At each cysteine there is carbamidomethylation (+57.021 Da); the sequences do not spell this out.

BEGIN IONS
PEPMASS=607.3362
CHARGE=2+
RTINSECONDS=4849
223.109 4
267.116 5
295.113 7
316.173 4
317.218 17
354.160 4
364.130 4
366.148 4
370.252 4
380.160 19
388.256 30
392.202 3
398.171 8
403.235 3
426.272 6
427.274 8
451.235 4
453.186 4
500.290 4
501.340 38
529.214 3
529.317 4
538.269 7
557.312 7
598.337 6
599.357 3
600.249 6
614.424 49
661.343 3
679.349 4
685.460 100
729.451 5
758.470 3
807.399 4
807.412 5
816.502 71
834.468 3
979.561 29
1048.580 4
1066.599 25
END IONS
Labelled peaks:
317.22	y3
388.26	y4
501.34	y5
614.42	y6
685.46	y7
816.50	y8
979.56	y9
1066.60	y10
398.17	b3
529.21	b4
600.25	b5
1048.58	y10-H2O
380.16	b3-H2O
598.34	precursor-H2O²⁺
267.12	int(YM-CO)
295.11	int(YM)
366.15	int(YMA)
First choice: FSYMAIIAGLK (99%)
Mass error: +0.1 ppm; Bond coverage: 8 of 10; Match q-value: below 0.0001; Measured neutral mass: 1212.658 Da; Stretches of unproven order: G9-K11

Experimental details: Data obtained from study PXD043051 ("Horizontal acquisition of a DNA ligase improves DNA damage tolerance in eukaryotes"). Organism of origin: Adineta vaga. Sample conditions: material: whole animal soluble protein extract. Peptides were produced with trypsin as the protease. What were the spectra measured on? timsTOF Pro.